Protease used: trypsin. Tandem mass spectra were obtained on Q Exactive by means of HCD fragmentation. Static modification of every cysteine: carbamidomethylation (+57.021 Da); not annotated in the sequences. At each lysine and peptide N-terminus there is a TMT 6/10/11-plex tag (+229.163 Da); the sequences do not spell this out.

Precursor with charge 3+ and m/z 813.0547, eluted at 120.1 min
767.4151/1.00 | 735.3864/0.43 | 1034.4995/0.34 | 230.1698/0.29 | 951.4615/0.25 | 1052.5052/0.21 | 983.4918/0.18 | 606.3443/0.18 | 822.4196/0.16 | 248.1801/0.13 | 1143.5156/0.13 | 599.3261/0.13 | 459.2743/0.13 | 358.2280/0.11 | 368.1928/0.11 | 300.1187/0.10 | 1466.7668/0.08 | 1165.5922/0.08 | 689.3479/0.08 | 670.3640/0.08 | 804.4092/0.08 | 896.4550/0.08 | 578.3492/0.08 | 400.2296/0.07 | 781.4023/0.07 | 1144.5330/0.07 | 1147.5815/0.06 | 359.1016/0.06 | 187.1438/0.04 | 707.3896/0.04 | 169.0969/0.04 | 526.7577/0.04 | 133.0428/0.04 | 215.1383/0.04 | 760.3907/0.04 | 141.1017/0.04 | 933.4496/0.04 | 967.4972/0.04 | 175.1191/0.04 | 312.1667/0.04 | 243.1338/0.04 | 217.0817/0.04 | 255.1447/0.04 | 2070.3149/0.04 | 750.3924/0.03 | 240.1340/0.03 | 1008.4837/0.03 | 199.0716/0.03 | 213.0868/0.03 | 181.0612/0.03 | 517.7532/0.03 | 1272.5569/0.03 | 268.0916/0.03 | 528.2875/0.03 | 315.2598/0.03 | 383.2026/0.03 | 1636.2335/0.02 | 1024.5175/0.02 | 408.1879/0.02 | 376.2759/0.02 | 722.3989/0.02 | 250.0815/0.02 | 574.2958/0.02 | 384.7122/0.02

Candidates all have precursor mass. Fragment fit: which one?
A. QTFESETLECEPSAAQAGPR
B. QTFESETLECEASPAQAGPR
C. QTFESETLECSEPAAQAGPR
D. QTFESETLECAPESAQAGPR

The answer is C. Totals of matched b and y ions: 16 for A, 15 for B, 18 for C and 15 for D.

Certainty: 99%
Peak annotations: C(cam) immonium at 133.0428, int. PA-CO at 141.1017, int. PA at 169.0969, y(1) at 175.1191, int. TL-CO at 187.1438, int. ES-H2O at 199.0716, int. TL at 215.1383, int. ES at 217.0817, intact tag at 230.1698, int. PAA at 240.1340, int. LE at 243.1338, y(2)-NH3 at 255.1447, y(3)-NH3 at 312.1667, b(1) at 358.2280, int. PAAQ at 368.1928, y(4)-NH3 at 383.2026, y(4) at 400.2296, b(2) at 459.2743, y(5) at 528.2875, a(3) at 578.3492, y(6) at 599.3261, b(3) at 606.3443, y(7) at 670.3640, a(4) at 707.3896, b(4) at 735.3864, y(8)-NH3 at 750.3924, y(8) at 767.4151, b(5)-H2O at 804.4092, b(5) at 822.4196, y(9) at 896.4550, b(6)-H2O at 933.4496, b(6) at 951.4615, y(10) at 983.4918, a(7) at 1024.5175, b(7)-H2O at 1034.4995, b(7) at 1052.5052, y(11) at 1143.5156, b(8)-H2O at 1147.5815, b(8) at 1165.5922, y(12) at 1272.5569